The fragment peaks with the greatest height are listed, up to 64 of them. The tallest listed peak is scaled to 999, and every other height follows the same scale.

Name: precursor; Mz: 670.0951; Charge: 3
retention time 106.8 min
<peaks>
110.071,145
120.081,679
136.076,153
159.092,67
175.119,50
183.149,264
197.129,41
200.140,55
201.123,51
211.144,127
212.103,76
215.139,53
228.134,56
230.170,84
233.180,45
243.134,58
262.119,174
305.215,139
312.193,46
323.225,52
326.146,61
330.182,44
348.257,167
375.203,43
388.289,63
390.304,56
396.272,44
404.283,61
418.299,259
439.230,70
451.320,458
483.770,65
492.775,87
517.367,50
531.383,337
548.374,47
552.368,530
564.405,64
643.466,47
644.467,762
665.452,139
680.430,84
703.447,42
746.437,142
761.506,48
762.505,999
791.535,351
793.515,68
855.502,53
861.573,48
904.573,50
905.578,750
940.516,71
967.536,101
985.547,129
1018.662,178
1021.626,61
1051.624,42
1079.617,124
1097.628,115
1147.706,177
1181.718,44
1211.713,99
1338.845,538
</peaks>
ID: (+304.21)-ILIFNIEVPITK(+304.21) (confident, 99%)
Molecular formula: C84[13C]14H164N16[15N]4O23 | Mass error: +0.3 ppm | Share of listed intensity explained: 67% | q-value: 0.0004 | From protein: HBS1-like protein (Hbs1l, Q6AXM7) | Residues: 580-591 | Measured neutral mass: 2007.263 Da | Order taken from the database: none
Peak assignments: F immonium at 120.081; internal PI-CO at 183.149; internal VP at 197.129; internal NI-CO at 200.140; internal PI at 211.144; internal IT at 215.139; internal NI at 228.134; internal IE at 243.134; internal FN at 262.119; cleaved tag at 305.215; internal PIT at 312.193; internal IFN at 375.203; a1 at 390.304; b1 at 418.299; y1 at 451.320; b2 at 531.383; y2 at 552.368; b3 at 644.467; y3 at 665.452; y4 at 762.505; b4 at 791.535; y5 at 861.573; b5 at 905.578; b6 at 1018.662; b7 at 1147.706

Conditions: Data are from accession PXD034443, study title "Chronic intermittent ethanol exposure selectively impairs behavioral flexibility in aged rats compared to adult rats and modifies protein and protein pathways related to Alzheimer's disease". The sample analysed here came from Rattus norvegicus. Sample conditions: material: hippocampus; time: young adult (8 weeks old at start); tmt mix: ethanol gavage and water gavage rats; fraction: 1. Proteins were proteolysed with trypsin. These spectra were measured on Q Exactive HF.